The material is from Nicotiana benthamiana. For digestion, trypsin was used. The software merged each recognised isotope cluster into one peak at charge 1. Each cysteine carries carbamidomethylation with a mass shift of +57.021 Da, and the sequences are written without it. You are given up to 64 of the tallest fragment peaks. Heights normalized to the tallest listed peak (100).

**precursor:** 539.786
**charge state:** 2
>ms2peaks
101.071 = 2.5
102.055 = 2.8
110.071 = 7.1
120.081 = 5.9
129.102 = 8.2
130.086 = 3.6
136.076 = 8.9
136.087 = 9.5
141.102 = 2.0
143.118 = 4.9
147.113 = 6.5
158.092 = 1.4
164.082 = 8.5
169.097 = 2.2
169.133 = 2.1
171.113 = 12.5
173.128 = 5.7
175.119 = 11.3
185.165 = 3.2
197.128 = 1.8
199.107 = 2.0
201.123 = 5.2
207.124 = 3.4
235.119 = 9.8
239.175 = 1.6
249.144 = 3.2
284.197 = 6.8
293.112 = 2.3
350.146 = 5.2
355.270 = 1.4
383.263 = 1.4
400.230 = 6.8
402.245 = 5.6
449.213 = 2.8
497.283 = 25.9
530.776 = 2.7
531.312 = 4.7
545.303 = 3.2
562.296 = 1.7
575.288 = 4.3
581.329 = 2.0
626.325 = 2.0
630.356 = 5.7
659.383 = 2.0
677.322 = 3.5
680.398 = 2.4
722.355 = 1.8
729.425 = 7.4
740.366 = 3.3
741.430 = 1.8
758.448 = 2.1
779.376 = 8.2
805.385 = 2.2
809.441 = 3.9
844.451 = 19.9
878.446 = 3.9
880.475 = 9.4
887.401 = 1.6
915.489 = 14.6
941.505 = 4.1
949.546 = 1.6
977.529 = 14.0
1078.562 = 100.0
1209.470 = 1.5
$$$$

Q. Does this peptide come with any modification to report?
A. Yes, the peptide bears an acetaldehyde adduct on the N-terminus.

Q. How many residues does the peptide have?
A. A total of 9 residues.

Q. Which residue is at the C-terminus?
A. Residue: arginine (R).

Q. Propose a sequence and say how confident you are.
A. (+26)-HADVLDQVR
Est. probability: 0.85
Alternative assignments: none of these 0.15

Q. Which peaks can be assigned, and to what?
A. precursor+ = 1078.562 | y7+ = 844.451 | y8+ = 915.489 | y1+ = 175.119 | b2+ = 235.119 | a1+ = 136.087 | b1+ = 164.082 | y6+ = 729.425 | imm(H) = 110.071 | y5+ = 630.356 | y3+ = 402.245 | b3+ = 350.146 | b6+ = 677.322 | a2+ = 207.124 | b4+ = 449.213 | precursor-H2O++ = 530.776 | imm(Q) = 101.071 | b7+ = 805.385 | b5+ = 562.296 | y1-NH3+ = 158.092

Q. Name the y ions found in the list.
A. y1, y3, y5, y6, y7 and y8.

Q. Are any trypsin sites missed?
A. The peptide contains none.

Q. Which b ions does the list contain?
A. b1, b2, b3, b4, b5, b6 and b7.